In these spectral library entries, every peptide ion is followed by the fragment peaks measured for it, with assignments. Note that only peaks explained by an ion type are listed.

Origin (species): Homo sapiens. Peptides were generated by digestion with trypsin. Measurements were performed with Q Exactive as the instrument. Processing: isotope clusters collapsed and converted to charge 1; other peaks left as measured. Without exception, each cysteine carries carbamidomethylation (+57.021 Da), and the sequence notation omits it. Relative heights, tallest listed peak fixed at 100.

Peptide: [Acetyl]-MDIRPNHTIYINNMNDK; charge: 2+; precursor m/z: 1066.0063
104.0536; 3 "imm(M)"
110.0718; 3 "imm(H)"
129.1026; 8 "y1-18"
130.0869; 5 "y1-17"
147.1129; 7 "y1"
228.1353; 3 "int. IN"
229.0943; 6 "int. NN"
244.1303; 3 "y2-18"
246.0916; 3 "int. NM"
262.1401; 11 "y2"
270.1931; 4 "int. IR"
277.1559; 3 "int. IY"
342.1789; 3 "int. INN"
359.1572; 9 "y3-17"
360.1342; 4 "int. NNM"
376.1828; 23 "y3"
507.2254; 13 "y4"
558.2715; 17 "b4"
604.2402; 6 "y5-17"
621.2668; 14 "y5"
698.8589; 4 "b11^2+"
718.2816; 6 "y6-17"
735.3104; 24 "y6"
769.3699; 8 "b6"
848.3962; 14 "y7"
906.4260; 15 "b7"
989.4643; 10 "b8-18"
1007.4736; 26 "b8"
1011.4588; 18 "y8"
1057.0109; 4 "p-18^2+"
1092.5634; 23 "a9"
1102.5499; 11 "b9-18"
1120.5599; 41 "b9"
1225.5978; 3 "y10"
1255.6324; 10 "a10"
1283.6215; 44 "b10"
1368.7189; 23 "a11"
1396.7109; 21 "b11"
1510.7531; 18 "b12"
1624.7911; 24 "b13"
1755.8479; 11 "b14"
1825.8988; 20 "y15-17"
1842.9296; 57 "y15"
1984.8972; 12 "b16"
2131.0085; 100 "p"
Confidence: very high

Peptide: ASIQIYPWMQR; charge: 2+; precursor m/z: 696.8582
101.0714; 16 "imm(Q)"
104.0532; 4 "imm(M)"
112.0876; 2 "imm(R-17)"
136.0757; 28 "imm(Y)"
158.0918; 3 "y1-17"
159.0918; 4 "imm(W)"
173.1281; 26 "int. SI-28"
175.1189; 26 "y1"
183.1118; 3 "int. SI-18"
201.1233; 24 "int. SI"
214.1552; 9 "int. IQ-28"
242.1495; 39 "int. IQ"
244.1645; 3 "a3"
254.1493; 32 "b3-18"
260.1061; 3 "int. MQ"
272.1604; 5 "b3"
286.1506; 4 "y2-17"
311.1730; 3 "int. SIQ-18"
329.1812; 4 "int. SIQ"
359.1798; 4 "y5^2+"
382.2085; 3 "b4-18"
400.2174; 14 "b4"
434.2185; 3 "y3"
620.2973; 4 "y4"
700.3231; 10 "y5-17"
717.3489; 100 "y5"
863.3887; 4 "y6-17"
880.4109; 92 "y6"
993.4971; 62 "y7"
1104.5250; 10 "y8-17"
1121.5610; 20 "y8"
Confidence: very high

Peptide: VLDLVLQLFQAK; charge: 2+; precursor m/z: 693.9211
101.0712; 5 "imm(Q)"
120.0808; 7 "imm(F)"
129.1020; 7 "y1-18"
130.0866; 3 "y1-17"
147.1127; 7 "y1"
185.1648; 53 "a2"
201.1232; 11 "y2-17"
213.1594; 33 "b2"
218.1499; 13 "y2"
229.1177; 17 "int. LD"
242.1489; 12 "int. LQ"
261.1608; 2 "int. LF"
276.1340; 7 "int. FQ"
328.1854; 100 "b3"
341.2182; 7 "int. VLQ"
342.2009; 10 "int. LDL"
346.2066; 11 "y3"
347.1715; 2 "int. FQA"
355.2325; 8 "int. LQL"
389.2171; 9 "int. QLF"
413.2755; 15 "a4"
441.2704; 21 "b4"
454.3013; 2 "int. LVLQ"
493.2766; 31 "y4"
502.3034; 2 "int. LQLF"
540.3358; 3 "b5"
606.3597; 18 "y5"
717.3974; 10 "y6-17"
734.4164; 18 "y6"
830.4722; 2 "y7-17"
847.5016; 55 "y7"
946.5690; 27 "y8"
1059.6460; 3 "y9"
1174.6860; 26 "y10"
1287.7736; 2 "y11"
Confidence: very high

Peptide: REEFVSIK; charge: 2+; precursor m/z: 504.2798
112.0878; 2 "imm(R-17)"
120.0816; 15 "imm(F)"
129.1031; 64 "y1-18"
130.0870; 53 "y1-17"
147.1135; 77 "y1"
173.1293; 13 "int. SI-28"
201.1238; 3 "int. SI"
260.1983; 15 "y2"
286.1516; 3 "b2"
331.1694; 3 "b5^2+"
347.2309; 12 "y3"
365.6793; 3 "b6-18^2+"
374.6850; 6 "b6^2+"
387.2010; 2 "a3"
398.1672; 2 "b3-17"
415.1948; 15 "b3"
534.2674; 3 "a4"
545.2399; 3 "b4-17"
562.2643; 39 "b4"
633.3371; 24 "a5"
644.3126; 3 "b5-17"
661.3340; 37 "b5"
720.3726; 25 "a6"
730.3539; 49 "b6-18"
748.3655; 100 "b6"
833.4551; 66 "a7"
843.4373; 4 "b7-18"
861.4501; 25 "b7"
1007.5564; 83 "p"
Confidence: very high